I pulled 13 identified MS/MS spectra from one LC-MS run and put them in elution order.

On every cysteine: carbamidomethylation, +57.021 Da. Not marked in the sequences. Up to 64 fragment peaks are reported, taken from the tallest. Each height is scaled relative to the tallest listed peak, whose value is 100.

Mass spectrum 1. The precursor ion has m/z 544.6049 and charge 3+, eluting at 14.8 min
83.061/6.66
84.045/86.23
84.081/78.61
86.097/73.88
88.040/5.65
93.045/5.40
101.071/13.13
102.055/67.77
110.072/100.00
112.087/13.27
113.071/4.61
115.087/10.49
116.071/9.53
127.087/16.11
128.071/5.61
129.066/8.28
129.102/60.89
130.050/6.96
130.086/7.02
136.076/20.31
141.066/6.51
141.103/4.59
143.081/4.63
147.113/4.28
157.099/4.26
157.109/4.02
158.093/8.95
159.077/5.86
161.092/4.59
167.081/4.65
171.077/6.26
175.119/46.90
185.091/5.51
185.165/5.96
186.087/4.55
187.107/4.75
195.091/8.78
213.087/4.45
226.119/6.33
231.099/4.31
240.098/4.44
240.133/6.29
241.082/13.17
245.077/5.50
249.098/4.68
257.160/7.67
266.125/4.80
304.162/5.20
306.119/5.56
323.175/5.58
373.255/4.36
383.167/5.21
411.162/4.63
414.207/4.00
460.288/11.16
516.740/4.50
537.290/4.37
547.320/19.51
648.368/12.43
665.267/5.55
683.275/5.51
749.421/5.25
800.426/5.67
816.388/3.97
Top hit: GSEHQGSLSTTSSVVR [confident]
Annotated peaks: 110.072 -> immonium H; 84.045 -> immonium E-H2O; 86.097 -> immonium L/I; 102.055 -> immonium E; 175.119 -> y1; 547.320 -> y5; 112.087 -> immonium R-NH3; 101.071 -> immonium Q; 648.368 -> y6; 460.288 -> y4; 158.093 -> y1-NH3; 257.160 -> y2-NH3; 665.267 -> b7-H2O; 683.275 -> b7; 749.421 -> y7; 383.167 -> a4; 411.162 -> b4; 373.255 -> y3; 157.109 -> y1-H2O

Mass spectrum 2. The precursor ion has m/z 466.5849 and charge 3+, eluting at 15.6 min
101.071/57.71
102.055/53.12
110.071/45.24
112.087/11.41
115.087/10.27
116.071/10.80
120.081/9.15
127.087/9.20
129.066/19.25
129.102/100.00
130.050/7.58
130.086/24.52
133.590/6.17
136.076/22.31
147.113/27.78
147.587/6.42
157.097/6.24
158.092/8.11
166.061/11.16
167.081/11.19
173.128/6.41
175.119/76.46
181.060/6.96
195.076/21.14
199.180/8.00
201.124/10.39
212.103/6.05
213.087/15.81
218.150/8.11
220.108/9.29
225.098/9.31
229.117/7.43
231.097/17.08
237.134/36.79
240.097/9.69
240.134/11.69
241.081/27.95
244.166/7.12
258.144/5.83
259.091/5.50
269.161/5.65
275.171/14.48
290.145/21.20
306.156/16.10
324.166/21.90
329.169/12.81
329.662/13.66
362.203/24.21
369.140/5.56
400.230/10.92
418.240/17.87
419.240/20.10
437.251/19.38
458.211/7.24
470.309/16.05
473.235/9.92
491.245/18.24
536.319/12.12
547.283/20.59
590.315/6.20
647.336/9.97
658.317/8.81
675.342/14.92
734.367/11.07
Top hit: VHSLVQSGVESGAK [confident]
Annotated peaks: 129.102 -> y1-H2O; 101.071 -> immonium Q; 102.055 -> immonium E; 110.071 -> immonium H; 237.134 -> b2; 147.113 -> y1; 130.086 -> y1-NH3; 362.203 -> y4; 324.166 -> b3; 419.240 -> b4-H2O; 437.251 -> b4; 491.245 -> y5; 306.156 -> b3-H2O; 275.171 -> y3; 536.319 -> b5; 734.367 -> y8; 201.124 -> y2-NH3; 647.336 -> y7; 473.235 -> y5-H2O; 218.150 -> y2; 590.315 -> y6; 258.144 -> y3-NH3

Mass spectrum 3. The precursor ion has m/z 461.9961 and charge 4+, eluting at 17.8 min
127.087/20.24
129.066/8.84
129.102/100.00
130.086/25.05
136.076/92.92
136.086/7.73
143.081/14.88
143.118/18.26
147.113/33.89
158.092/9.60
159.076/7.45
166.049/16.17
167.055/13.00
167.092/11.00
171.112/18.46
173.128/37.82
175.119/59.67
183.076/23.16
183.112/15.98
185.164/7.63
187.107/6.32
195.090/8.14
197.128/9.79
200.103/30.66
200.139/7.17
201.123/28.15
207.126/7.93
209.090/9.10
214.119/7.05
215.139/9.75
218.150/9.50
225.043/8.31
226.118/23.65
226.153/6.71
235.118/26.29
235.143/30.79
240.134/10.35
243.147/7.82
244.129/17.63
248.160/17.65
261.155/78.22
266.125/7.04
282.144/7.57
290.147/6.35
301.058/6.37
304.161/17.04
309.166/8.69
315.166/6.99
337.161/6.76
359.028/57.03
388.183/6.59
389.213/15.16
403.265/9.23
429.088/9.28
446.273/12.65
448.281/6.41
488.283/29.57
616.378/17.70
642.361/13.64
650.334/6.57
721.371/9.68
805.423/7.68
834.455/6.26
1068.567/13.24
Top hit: AQVAAAAGHPHIASDSLTK [probable]
Annotated peaks: 129.102 -> y1-H2O; 147.113 -> y1; 200.103 -> b2; 130.086 -> y1-NH3; 183.076 -> b2-NH3; 248.160 -> y2; 1068.567 -> y10; 721.371 -> y7; 282.144 -> b3-NH3; 650.334 -> y6; 448.281 -> y4; 834.455 -> y8

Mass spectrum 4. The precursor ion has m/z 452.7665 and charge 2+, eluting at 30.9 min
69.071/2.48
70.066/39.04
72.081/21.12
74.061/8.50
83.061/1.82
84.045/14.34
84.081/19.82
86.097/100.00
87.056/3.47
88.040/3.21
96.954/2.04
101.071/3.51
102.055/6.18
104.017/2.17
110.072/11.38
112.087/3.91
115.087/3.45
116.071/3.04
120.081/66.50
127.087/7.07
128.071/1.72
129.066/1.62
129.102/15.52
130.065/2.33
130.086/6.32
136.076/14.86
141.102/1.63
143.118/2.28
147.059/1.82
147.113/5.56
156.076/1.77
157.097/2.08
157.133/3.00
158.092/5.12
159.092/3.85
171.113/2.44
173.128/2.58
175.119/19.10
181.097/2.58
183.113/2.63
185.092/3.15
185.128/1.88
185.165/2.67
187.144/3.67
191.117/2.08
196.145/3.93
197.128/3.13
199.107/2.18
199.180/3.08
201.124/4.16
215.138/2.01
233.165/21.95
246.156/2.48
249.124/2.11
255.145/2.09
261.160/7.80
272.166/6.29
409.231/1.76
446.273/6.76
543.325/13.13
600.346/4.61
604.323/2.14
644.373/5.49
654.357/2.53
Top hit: LFTPSLAR [confident]
Annotated peaks: 86.097 -> immonium L/I; 120.081 -> immonium F; 70.066 -> immonium P; 233.165 -> a2; 175.119 -> y1; 543.325 -> y5; 74.061 -> immonium T; 261.160 -> b2; 446.273 -> y4; 272.166 -> y5 2+; 644.373 -> y6; 158.092 -> y1-NH3; 201.124 -> internal SL; 112.087 -> immonium R-NH3; 185.092 -> internal PS; 157.133 -> internal LA-CO; 183.113 -> internal SL-H2O; 173.128 -> internal SL-CO; 181.097 -> internal TP-H2O; 246.156 -> y2; 171.113 -> internal TP-CO; 199.107 -> internal TP; 249.124 -> internal FT; 157.097 -> internal PS-CO; 185.128 -> internal LA

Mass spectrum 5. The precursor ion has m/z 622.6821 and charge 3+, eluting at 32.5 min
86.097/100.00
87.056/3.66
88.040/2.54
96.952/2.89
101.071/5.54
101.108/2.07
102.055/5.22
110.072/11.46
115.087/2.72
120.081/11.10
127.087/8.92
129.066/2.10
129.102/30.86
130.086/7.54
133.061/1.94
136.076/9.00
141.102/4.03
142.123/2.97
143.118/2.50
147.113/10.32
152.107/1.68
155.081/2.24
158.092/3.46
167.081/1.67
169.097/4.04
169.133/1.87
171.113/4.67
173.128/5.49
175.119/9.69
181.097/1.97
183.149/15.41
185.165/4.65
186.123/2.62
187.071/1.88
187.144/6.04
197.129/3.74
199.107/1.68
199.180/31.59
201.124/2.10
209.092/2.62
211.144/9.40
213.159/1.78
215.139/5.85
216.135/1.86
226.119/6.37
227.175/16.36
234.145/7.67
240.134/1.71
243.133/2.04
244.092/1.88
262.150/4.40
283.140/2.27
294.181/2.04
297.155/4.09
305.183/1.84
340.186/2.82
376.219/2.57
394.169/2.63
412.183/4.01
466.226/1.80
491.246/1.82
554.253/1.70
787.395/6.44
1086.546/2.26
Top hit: LLLTPLEGNKPAQDAASK [probable]
Annotated peaks: 86.097 -> immonium L/I; 199.180 -> a2; 129.102 -> y1-H2O; 227.175 -> b2; 183.149 -> internal PL-CO; 147.113 -> y1; 211.144 -> internal PL; 234.145 -> y2; 130.086 -> y1-NH3; 787.395 -> y8; 187.144 -> internal LT-CO; 215.139 -> internal LT; 101.071 -> immonium Q; 102.055 -> immonium E; 171.113 -> internal TP-CO; 297.155 -> internal PAQ; 169.097 -> internal PA; 141.102 -> internal PA-CO; 412.183 -> internal PAQD; 197.129 -> internal LT-H2O; 87.056 -> immonium N; 340.186 -> internal PLE; 376.219 -> y4; 88.040 -> immonium D; 1086.546 -> y11; 101.108 -> immonium K; 243.133 -> internal LE; 181.097 -> internal TP-H2O; 187.071 -> internal EG; 244.092 -> internal QD; 216.135 -> y2-H2O; 305.183 -> y3; 491.246 -> y5; 554.253 -> internal PAQDAA; 199.107 -> internal TP

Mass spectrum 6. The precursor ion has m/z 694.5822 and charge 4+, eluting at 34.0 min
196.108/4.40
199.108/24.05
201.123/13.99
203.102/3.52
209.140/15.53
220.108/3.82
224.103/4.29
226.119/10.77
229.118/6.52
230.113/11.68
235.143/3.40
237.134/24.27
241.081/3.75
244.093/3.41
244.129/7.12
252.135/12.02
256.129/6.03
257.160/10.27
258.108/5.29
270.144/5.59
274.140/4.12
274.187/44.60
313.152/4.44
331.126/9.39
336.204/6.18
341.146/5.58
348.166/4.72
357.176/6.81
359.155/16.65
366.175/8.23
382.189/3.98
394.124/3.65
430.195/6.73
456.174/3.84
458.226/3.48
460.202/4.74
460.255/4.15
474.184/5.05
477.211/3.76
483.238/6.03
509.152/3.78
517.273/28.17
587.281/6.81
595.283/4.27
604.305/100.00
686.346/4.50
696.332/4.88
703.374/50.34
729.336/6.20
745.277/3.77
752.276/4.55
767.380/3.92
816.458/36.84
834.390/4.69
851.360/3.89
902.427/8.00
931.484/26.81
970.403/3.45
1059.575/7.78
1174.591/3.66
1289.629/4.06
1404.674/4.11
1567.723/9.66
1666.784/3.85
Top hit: GSPTATTQEVHVYDDDKDLVSGGEVR [confident]
Annotated peaks: 604.305 -> y6; 703.374 -> y7; 274.187 -> y2; 816.458 -> y8; 517.273 -> y5; 931.484 -> y9; 237.134 -> internal VH; 199.108 -> internal PT; 359.155 -> internal TQE; 209.140 -> internal VH-CO; 201.123 -> internal EV-CO; 252.135 -> internal PTA-H2O; 230.113 -> internal TQ; 257.160 -> y2-NH3; 1567.723 -> y14; 331.126 -> internal SGGE; 366.175 -> internal EVH; 902.427 -> y16 2+; 1059.575 -> y10; 244.129 -> internal DK; 357.176 -> internal QEV; 587.281 -> y6-NH3; 229.118 -> internal EV; 336.204 -> internal VHV; 256.129 -> internal TAT-H2O; 270.144 -> internal PTA; 341.146 -> internal TQE-H2O; 258.108 -> internal QE; 474.184 -> internal DDDK; 460.202 -> internal TTQE; 348.166 -> internal EVH-H2O; 686.346 -> y7-NH3; 224.103 -> b3-H2O; 460.255 -> y4; 274.140 -> internal TAT; 1404.674 -> y13; 1289.629 -> y12; 1666.784 -> y15; 509.152 -> internal YDDD; 394.124 -> internal YDD; 203.102 -> internal TT; 458.226 -> internal TQEV; 244.093 -> internal GGE

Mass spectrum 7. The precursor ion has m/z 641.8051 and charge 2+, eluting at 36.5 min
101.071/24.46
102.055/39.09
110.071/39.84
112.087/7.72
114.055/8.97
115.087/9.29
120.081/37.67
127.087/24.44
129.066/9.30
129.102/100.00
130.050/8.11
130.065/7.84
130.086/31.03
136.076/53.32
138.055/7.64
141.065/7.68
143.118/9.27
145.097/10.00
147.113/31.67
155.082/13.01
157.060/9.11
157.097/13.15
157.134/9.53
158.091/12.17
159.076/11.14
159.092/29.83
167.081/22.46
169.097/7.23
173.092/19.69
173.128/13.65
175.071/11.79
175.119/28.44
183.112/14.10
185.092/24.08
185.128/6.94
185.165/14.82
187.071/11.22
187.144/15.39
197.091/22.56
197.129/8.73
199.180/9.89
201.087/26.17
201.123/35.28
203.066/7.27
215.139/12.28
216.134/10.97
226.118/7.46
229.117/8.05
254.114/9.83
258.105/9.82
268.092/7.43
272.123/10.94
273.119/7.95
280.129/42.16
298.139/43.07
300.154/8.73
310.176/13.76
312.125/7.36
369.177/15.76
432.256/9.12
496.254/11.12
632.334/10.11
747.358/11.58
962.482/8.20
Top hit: (+42.01)-ATTAAGNSAWYK [probable]
Annotated peaks: 129.102 -> y1-H2O; 136.076 -> immonium Y; 298.139 -> b3-H2O; 147.113 -> y1; 130.086 -> y1-NH3; 159.092 -> immonium W; 197.091 -> b2-H2O; 369.177 -> b4-H2O; 310.176 -> y2; 496.254 -> y3; 114.055 -> b1; 273.119 -> internal NSA

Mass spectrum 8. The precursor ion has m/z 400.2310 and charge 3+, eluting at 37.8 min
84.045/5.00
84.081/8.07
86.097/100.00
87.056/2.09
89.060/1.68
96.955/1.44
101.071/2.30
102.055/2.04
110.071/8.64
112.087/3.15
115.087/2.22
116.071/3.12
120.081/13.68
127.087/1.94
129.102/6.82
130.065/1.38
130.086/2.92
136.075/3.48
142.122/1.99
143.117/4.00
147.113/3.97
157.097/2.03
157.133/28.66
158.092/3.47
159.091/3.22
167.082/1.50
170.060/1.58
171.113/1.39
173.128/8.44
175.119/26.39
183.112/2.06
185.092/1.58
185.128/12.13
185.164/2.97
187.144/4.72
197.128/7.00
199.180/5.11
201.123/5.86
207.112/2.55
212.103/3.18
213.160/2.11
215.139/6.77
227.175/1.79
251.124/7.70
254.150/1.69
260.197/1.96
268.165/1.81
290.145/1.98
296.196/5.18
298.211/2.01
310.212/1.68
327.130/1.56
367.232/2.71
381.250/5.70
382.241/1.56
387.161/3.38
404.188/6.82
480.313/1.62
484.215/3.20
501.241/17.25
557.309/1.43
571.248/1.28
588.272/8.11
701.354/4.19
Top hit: AILTVLSPNDR [confident]
Annotated peaks: 86.097 -> immonium L/I; 157.133 -> a2; 175.119 -> y1; 501.241 -> y4; 185.128 -> b2; 173.128 -> internal TV-CO; 588.272 -> y5; 251.124 -> y4 2+; 197.128 -> internal LT-H2O; 404.188 -> y3; 215.139 -> internal LT; 201.123 -> internal TV; 381.250 -> b4-H2O; 199.180 -> internal IL-CO; 187.144 -> internal LT-CO; 701.354 -> y6; 158.092 -> y1-NH3; 387.161 -> y3-NH3; 484.215 -> y4-NH3; 212.103 -> internal PN; 112.087 -> immonium R-NH3; 185.164 -> internal VL-CO; 213.160 -> internal VL; 87.056 -> immonium N; 183.112 -> internal TV-H2O; 157.097 -> internal SP-CO; 298.211 -> b3; 290.145 -> y2; 227.175 -> internal IL; 480.313 -> b5-H2O; 185.092 -> internal SP; 327.130 -> internal PND; 167.082 -> internal SP-H2O; 571.248 -> y5-NH3

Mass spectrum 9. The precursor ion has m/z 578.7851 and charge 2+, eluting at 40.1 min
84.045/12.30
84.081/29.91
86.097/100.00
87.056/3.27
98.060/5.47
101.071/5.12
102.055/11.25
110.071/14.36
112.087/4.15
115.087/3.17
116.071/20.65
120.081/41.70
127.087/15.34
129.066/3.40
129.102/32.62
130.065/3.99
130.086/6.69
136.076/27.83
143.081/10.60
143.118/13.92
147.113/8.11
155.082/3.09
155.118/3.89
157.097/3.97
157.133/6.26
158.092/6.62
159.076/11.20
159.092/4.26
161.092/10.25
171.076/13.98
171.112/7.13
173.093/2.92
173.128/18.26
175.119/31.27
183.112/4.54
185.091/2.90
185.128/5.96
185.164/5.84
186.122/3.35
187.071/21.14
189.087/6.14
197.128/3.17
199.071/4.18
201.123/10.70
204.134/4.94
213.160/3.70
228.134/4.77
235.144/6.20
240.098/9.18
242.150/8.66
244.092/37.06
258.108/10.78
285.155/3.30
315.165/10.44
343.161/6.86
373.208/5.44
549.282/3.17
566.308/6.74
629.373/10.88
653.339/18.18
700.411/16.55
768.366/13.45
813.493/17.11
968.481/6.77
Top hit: STSIDSPFFR [confident]
Annotated peaks: 86.097 -> immonium L/I; 120.081 -> immonium F; 175.119 -> y1; 653.339 -> y5; 171.076 -> b2-H2O; 768.366 -> y6; 258.108 -> b3-H2O; 161.092 -> a2; 968.481 -> y8; 566.308 -> y4; 158.092 -> y1-NH3; 189.087 -> b2; 112.087 -> immonium R-NH3; 549.282 -> y4-NH3
Probable co-eluting peptide: DAGVIAGLNVAR/2 at m/z 578.33, with 187.071 -> b2; 244.092 -> b3; 343.161 -> b4; 629.373 -> y6; 700.411 -> y7; 813.493 -> y8

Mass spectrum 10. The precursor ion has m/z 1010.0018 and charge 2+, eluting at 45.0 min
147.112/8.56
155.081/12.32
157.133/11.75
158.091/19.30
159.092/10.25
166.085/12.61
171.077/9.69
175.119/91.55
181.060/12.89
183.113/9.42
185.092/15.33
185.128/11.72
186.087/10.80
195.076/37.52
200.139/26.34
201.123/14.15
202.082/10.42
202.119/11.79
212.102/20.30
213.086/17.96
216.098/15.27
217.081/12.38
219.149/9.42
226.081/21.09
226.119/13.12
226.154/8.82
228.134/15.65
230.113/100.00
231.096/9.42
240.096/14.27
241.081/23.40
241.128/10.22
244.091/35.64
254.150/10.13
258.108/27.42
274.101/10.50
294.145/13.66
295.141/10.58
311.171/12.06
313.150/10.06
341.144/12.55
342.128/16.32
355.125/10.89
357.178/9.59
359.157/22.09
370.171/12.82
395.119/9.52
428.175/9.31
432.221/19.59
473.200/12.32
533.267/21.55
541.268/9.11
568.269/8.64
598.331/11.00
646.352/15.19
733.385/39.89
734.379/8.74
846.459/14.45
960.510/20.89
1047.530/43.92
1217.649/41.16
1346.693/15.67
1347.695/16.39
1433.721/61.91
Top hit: TQENISEGISNISLTGAER [confident]
Annotated peaks: 230.113 -> b2; 175.119 -> y1; 1433.721 -> y14; 1217.649 -> y12; 733.385 -> y7; 244.091 -> internal EN; 258.108 -> internal QE; 200.139 -> internal NI-CO; 359.157 -> b3; 533.267 -> y5; 226.081 -> internal EN-H2O; 960.510 -> y9; 212.102 -> b2-H2O; 432.221 -> y4; 158.091 -> y1-NH3; 213.086 -> b2-NH3; 1347.695 -> y13 isotope; 342.128 -> b3-NH3; 1346.693 -> y13; 228.134 -> internal NI; 216.098 -> internal EN-CO; 646.352 -> y6; 846.459 -> y8; 240.096 -> internal QE-H2O; 201.123 -> internal IS; 341.144 -> b3-H2O; 217.081 -> internal SE; 473.200 -> b4; 202.119 -> a2; 274.101 -> internal SEG; 202.082 -> internal SN; 357.178 -> internal ENI; 183.113 -> internal IS-H2O; 568.269 -> b5-H2O

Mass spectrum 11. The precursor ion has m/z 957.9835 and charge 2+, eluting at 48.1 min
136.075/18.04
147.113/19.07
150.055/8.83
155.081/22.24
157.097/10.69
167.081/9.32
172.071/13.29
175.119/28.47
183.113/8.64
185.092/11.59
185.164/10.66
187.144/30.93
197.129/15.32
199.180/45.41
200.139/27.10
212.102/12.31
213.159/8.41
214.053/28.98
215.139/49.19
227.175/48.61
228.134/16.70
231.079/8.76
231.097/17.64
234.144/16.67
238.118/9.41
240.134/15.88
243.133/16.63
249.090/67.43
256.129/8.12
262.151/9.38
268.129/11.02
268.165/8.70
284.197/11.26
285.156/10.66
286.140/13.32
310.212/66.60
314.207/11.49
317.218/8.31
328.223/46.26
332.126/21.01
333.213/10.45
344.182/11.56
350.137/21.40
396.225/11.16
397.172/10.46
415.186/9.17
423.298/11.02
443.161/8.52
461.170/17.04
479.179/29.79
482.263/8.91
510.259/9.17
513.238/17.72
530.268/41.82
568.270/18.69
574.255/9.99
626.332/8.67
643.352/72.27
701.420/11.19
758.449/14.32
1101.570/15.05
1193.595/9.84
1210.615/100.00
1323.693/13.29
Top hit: TM(+15.99)TEIIPGLQGDIPGNSR [confident]
Annotated peaks: 1210.615 -> y12; 643.352 -> y6; 249.090 -> b2; 530.268 -> y5; 479.179 -> b4; 175.119 -> y1; 350.137 -> b3; 332.126 -> b3-H2O; 568.270 -> internal PGLQGD; 513.238 -> y5-NH3; 461.170 -> b4-H2O; 286.140 -> b3-CH4SO; 1323.693 -> y13; 185.092 -> b2-CH4SO; 344.182 -> internal TEI; 396.225 -> internal PGLQ; 574.255 -> b5-H2O; 1193.595 -> y12-NH3; 262.151 -> y2; 231.079 -> b2-H2O; 268.165 -> internal IPG

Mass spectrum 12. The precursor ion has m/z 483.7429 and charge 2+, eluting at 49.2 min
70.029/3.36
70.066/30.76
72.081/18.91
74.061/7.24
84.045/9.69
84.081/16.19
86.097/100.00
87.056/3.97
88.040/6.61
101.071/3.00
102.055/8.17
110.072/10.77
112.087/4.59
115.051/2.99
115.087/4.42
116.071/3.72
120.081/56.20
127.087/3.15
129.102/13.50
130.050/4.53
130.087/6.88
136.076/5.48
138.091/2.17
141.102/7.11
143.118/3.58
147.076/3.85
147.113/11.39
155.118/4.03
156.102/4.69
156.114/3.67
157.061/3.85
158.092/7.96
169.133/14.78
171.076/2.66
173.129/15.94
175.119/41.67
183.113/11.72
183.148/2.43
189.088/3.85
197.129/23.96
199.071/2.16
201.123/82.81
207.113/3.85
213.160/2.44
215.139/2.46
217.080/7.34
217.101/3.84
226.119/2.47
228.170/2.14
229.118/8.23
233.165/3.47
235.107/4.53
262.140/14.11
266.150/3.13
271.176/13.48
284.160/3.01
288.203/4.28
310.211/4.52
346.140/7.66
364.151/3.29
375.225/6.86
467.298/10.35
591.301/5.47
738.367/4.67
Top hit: DLFSELDK [probable]
Annotated peaks: 86.097 -> immonium L/I; 201.123 -> a2; 120.081 -> immonium F; 84.081 -> immonium K-NH3; 262.140 -> y2; 129.102 -> y1-H2O; 147.113 -> y1; 84.045 -> immonium E-H2O; 229.118 -> b2; 102.055 -> immonium E; 346.140 -> internal FSE-H2O; 217.080 -> internal SE; 130.087 -> y1-NH3; 375.225 -> y3; 88.040 -> a1; 591.301 -> y5; 738.367 -> y6; 235.107 -> internal FS; 207.113 -> internal FS-CO; 189.088 -> internal SE-CO; 364.151 -> internal FSE; 199.071 -> internal SE-H2O

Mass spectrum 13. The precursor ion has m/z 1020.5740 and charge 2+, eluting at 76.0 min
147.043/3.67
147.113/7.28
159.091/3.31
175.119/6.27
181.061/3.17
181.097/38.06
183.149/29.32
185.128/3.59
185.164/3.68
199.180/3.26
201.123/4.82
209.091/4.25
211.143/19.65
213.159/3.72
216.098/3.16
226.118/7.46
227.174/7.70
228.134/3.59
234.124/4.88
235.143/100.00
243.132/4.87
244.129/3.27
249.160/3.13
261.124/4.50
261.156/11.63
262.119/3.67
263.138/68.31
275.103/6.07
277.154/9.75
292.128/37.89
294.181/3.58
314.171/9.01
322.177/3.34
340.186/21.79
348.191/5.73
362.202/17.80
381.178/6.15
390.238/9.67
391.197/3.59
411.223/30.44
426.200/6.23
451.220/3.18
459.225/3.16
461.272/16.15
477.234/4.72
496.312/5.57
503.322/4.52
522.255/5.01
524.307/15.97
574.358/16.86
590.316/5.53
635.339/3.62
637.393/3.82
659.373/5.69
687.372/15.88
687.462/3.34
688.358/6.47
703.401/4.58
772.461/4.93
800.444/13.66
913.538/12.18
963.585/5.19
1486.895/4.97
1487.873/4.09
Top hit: YVYQPIEALYLLLVTNK [confident]
Annotated peaks: 235.143 -> a2; 263.138 -> b2; 411.223 -> internal PIEA; 340.186 -> internal PIE; 362.202 -> y3; 574.358 -> y5; 461.272 -> y4; 524.307 -> internal PIEAL; 687.372 -> internal PIEALY; 261.156 -> y2; 390.238 -> internal LYL; 314.171 -> internal IEA; 147.113 -> y1; 426.200 -> b3; 348.191 -> internal ALY; 963.585 -> y8; 1486.895 -> y13; 477.234 -> internal EALY; 503.322 -> internal LYLL; 391.197 -> internal VYQ; 322.177 -> internal PIE-H2O; 244.129 -> y2-NH3

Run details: Proteins were proteolysed with trypsin. MS2 fragmentation method: HCD.